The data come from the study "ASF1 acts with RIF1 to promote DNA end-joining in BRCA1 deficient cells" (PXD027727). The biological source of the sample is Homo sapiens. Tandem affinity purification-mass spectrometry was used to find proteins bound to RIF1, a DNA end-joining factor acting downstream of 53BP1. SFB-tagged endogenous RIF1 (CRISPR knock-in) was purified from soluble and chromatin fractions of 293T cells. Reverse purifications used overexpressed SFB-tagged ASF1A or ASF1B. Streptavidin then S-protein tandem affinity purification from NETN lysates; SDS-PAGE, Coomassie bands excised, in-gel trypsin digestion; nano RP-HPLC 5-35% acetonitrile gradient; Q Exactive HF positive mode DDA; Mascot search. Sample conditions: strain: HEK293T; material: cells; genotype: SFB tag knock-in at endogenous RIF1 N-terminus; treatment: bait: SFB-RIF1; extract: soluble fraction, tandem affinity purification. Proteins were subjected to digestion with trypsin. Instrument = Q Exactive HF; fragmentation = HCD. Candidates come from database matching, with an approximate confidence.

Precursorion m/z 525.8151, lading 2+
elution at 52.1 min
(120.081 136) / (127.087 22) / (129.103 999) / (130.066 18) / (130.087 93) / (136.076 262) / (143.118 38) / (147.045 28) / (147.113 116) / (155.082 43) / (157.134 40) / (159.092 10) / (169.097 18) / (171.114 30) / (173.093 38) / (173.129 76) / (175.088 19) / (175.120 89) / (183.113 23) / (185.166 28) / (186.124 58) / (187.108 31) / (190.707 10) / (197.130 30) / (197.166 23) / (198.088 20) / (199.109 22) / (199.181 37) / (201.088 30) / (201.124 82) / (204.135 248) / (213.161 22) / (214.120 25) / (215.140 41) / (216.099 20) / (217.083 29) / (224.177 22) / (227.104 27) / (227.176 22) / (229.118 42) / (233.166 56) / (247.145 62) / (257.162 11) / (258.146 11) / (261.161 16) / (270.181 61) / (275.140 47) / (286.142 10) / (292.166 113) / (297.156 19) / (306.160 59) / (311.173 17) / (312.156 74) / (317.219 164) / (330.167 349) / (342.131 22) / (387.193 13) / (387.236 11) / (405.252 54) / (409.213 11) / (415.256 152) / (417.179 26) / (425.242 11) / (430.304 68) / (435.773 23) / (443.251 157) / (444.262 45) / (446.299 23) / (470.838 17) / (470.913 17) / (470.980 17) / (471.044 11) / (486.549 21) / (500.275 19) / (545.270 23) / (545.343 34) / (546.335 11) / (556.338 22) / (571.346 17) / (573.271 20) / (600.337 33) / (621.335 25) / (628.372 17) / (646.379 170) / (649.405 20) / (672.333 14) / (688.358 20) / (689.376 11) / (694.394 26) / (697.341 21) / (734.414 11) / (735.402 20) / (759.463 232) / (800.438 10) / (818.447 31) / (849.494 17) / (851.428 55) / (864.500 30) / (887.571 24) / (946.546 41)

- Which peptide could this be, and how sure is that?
  YKITDIIGK (confidence 0.99)

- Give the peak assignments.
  [(147.113, "y1"), (204.135, "y2"), (317.219, "y3"), (430.304, "y4"), (646.379, "y6"), (759.463, "y7"), (292.166, "b2"), (405.252, "b3"), (734.414, "b6"), (129.103, "y1-18"), (130.087, "y1-17"), (186.124, "y2-18"), (187.108, "y2-17"), (628.372, "y6-18"), (435.773, "y8-17^2"), (275.140, "b2-17"), (387.236, "b3-18"), (312.156, "internal ITD-18"), (330.167, "internal ITD"), (443.251, "internal ITDI"), (136.076, "immonium Y")]